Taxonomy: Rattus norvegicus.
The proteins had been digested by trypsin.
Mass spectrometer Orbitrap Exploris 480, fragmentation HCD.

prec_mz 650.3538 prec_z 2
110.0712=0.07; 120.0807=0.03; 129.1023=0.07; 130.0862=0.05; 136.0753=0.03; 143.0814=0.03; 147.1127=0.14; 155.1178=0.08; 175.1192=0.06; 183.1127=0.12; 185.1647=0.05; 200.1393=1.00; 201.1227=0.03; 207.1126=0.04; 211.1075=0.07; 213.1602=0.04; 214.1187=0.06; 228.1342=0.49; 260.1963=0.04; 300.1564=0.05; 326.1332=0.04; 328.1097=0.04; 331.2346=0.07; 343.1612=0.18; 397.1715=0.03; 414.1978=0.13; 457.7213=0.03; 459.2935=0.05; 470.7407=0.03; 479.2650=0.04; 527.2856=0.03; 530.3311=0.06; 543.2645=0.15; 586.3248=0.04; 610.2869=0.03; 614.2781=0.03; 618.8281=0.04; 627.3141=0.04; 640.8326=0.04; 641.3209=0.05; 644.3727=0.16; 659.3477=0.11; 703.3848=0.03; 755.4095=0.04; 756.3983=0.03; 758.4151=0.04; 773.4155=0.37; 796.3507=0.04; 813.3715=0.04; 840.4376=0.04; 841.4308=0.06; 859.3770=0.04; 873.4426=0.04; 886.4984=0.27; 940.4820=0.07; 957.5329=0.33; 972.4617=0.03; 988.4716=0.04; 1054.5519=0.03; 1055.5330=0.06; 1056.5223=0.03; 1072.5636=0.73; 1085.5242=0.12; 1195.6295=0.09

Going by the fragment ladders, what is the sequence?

Given a precursor m/z of 650.3538 and a charge of 2+, the neutral mass equals 1298.693 Da.

y ions: C-terminus first, starting mass water plus a proton (19.018):
y1 147.1127: +128.0949 = K
y2 260.1963: +113.0836 = L/I
y3 331.2346: +71.0383 = A
y4 459.2935: +128.0589 = Q
y5 530.3311: +71.0376 = A
y6 644.3727: +114.0416 = N
y7 773.4155: +129.0428 = E
y8 886.4984: +113.0829 = L/I
y9 957.5329: +71.0345 = A
y10 1072.5636: +115.0307 = D
Beyond the last y ion, up to the whole peptide (MH+): 227.14 = a gap (could be A + R, or L/I + N, or Q + V, in either order)

Stepping through the b ions from the N-terminus, beginning from a proton (1.007):
b2 228.1342: +227.1269 = a gap (could be A + R, or L/I + N, or Q + V, in either order)
b3 343.1612: +115.0270 = D
b4 414.1978: +71.0366 = A
b5 527.2856: +113.0878 = L/I

What the steps support is (227.1269 Da)DALENAQALK; they leave the rest open. L stands for leucine or isoleucine, which have the same mass.

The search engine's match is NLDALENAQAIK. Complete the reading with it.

227.1269: NL, 227.127 by calculation
Its calculated mass is 1298.683 Da, and the precursor gives 1298.693.

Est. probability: 0.99
Interpreted peaks: 147.11 -> y1; 260.20 -> y2; 331.23 -> y3; 459.29 -> y4; 530.33 -> y5; 644.37 -> y6; 773.42 -> y7; 886.50 -> y8; 957.53 -> y9; 1072.56 -> y10; 228.13 -> b2; 343.16 -> b3; 414.20 -> b4; 527.29 -> b5; 129.10 -> y1-18; 130.09 -> y1-17; 755.41 -> y7-18; 1054.55 -> y10-18; 1055.53 -> y10-17; 211.11 -> b2-17; 326.13 -> b3-17; 397.17 -> b4-17; 200.14 -> a2; 300.16 -> internal LDA